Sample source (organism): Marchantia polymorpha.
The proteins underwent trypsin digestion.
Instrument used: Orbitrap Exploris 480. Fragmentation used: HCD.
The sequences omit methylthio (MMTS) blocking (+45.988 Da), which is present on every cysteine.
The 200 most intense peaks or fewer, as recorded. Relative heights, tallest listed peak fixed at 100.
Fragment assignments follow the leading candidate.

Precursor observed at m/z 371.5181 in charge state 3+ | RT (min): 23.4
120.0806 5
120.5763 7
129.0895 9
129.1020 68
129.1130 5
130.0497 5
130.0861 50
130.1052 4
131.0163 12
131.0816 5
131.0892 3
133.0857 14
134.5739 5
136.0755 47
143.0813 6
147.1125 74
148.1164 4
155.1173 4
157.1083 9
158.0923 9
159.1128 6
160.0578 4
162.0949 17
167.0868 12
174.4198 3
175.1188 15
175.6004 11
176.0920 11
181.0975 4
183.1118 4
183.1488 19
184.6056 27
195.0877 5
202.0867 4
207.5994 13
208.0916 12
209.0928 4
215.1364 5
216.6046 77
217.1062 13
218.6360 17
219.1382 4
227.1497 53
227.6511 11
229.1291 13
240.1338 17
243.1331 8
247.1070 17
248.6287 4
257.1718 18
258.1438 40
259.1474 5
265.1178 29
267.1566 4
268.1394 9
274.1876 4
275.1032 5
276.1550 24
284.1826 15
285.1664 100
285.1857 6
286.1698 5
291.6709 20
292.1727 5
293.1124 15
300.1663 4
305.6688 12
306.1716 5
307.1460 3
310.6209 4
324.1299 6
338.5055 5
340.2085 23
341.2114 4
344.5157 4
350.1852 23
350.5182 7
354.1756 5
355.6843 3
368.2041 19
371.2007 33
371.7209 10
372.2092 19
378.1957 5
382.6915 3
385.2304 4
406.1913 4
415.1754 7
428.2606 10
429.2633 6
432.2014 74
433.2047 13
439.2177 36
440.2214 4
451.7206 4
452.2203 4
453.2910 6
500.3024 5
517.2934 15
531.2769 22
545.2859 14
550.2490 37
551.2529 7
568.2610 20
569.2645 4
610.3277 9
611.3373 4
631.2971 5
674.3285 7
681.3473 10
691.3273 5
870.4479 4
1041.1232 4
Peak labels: 147.1125 [y1 +K] | 276.1550 [y2 +E] | 439.2177 [y3 +Y] | 568.2610 [y4 +E] | 681.3473 [y5 +L] | 285.1664 [b2 +RQ] | 432.2014 [b3 +M(ox)] | 216.6046 [b3(2+)] | 545.2859 [b4 +L] | 674.3285 [b5 +E] | 129.1020 [y1-H2O] | 130.0861 [y1-NH3] | 258.1438 [y2-H2O] | 550.2490 [y4-H2O] | 267.1566 [b2-H2O] | 268.1394 [b2-NH3] | 134.5739 [b2-NH3(2+)] | 368.2041 [b3-CH4SO] | 415.1754 [b3-NH3] | 207.5994 [b3-H2O(2+)] | 208.0916 [b3-NH3(2+)] | 610.3277 [b5-CH4SO] | 129.1130 [a1] | 257.1718 [a2] | 517.2934 [a4] | 350.1852 [p-CH4SO(3+)] | 215.1364 [internal LE-CO] | 243.1331 [internal LE] | 265.1178 [internal EY-CO] | 275.1032 [internal EY-H2O] | 293.1124 [internal EY] | 136.0755 [Y immonium] | 148.1164 [y1 iso1] | 217.1062 [b3(2+) iso1] | 259.1474 [y2-H2O iso1] | 286.1698 [b2 iso1] | 350.5182 [p-CH4SO(3+) iso1] | 433.2047 [b3 iso1] | 440.2214 [y3 iso1] | 551.2529 [y4-H2O iso1] | 569.2645 [y4 iso1]
Call: RQM(ox)LEYEK
Confidence: firm
Modifications: oxidation on M3
Chemical formula: C47H77N13O16S
Monoisotopic mass: 1111.5332 Da
Mass error: -0.6 ppm
Bonds covered: 6 of 7
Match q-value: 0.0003